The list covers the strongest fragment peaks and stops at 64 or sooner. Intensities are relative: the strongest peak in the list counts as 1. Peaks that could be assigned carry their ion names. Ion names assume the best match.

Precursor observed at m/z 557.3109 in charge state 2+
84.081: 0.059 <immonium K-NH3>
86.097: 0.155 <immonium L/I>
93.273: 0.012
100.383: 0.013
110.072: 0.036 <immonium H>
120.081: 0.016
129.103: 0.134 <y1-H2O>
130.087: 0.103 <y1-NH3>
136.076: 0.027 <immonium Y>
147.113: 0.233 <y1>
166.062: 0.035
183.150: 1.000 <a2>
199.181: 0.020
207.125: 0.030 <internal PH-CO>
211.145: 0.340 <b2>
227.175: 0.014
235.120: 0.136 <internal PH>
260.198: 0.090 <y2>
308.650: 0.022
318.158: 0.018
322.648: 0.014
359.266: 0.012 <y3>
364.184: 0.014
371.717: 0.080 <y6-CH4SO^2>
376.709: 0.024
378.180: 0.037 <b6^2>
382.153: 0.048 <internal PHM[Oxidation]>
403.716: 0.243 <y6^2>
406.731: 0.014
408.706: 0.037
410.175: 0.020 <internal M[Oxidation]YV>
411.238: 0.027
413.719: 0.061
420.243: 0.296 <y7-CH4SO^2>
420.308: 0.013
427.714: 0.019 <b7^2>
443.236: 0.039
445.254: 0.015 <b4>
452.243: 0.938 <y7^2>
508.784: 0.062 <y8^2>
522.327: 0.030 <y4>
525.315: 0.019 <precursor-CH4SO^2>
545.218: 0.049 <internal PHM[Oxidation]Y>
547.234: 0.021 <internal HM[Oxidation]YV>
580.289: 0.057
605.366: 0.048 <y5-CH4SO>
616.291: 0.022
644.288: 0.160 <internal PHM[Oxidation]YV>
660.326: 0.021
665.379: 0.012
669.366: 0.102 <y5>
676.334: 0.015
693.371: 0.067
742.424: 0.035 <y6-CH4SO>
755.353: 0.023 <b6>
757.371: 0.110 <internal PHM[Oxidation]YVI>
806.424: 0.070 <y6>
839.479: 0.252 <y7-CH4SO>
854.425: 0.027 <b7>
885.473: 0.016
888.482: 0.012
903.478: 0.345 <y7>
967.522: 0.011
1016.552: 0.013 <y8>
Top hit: PLPHM[Oxidation]YVIK 99%
Elemental formula: C53H84N12O12S | Theoretical neutral mass: 1112.6052 Da | Intensity explained: 90% | Bond coverage: 8 of 8 | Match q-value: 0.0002 | Observed mass: 1112.607 Da | Specificity: one end was not made by the enzyme | Residues whose order the peaks leave open: none

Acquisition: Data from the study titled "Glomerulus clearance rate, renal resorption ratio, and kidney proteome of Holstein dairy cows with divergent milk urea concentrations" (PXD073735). Organism of origin: Bos taurus. Experimental condition: strain: German Holstein; material: kidney cortex and medulla; medium: total mixed ration, 15% crude protein. The digest was prepared with trypsin. Tandem mass spectra were obtained on Q Exactive HF.